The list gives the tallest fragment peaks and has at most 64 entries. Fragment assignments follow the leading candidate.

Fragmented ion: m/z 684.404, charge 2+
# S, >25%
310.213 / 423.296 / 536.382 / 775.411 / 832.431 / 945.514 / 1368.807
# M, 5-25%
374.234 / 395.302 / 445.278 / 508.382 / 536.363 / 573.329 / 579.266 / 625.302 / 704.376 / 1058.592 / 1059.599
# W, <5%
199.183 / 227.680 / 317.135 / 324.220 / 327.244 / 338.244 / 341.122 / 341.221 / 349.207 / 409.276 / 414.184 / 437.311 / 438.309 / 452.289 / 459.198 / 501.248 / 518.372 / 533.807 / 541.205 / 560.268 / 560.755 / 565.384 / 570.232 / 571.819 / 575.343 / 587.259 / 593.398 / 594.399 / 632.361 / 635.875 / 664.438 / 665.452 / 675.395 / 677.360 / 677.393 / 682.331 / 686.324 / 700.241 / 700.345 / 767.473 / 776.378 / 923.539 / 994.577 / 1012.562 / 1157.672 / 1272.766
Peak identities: {"y4": 374.23, "y5 +A": 445.28, "y6 +Q": 573.33, "y7 +M": 704.38, "y8 +A": 775.41, "y9 +G": 832.43, "y10 +L": 945.51, "y11 +L": 1058.59, "y12 +V": 1157.67, "y13(2+) +L": 635.88, "b3 +PLV": 310.21, "b4 +L": 423.30, "b5 +L": 536.38, "b6 +G": 593.40, "b7 +A": 664.44, "b9 +MQ": 923.54, "b10 +A": 994.58, "b5-H2O": 518.37, "a4": 395.30, "a5": 508.38, "parent-H2O(2+)": 675.40, "y11 13C": 1059.60}
Sequence: PLVLLGAMQAAGVK
Match probability: 0.99
Mods: none | Formula: C62H110N16O16S | Theoretical neutral mass: 1366.8006 Da | Explained intensity: 66% | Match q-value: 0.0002 | Protein match: UDP-glucose 4-epimerase (Amuc_1125, B2UR66) | Species: Akkermansia muciniphila

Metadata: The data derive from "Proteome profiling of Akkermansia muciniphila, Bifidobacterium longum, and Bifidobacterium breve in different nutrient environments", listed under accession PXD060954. The material is from Akkermansia muciniphila ATCC BAA-835. Conditions of this sample: strain: ATCC BAA-835; treatment: monoculture; medium: BHI base medium; material: cell pellet; time: 24 h. Proteolysis was carried out with trypsin. The data come from timsTOF Pro.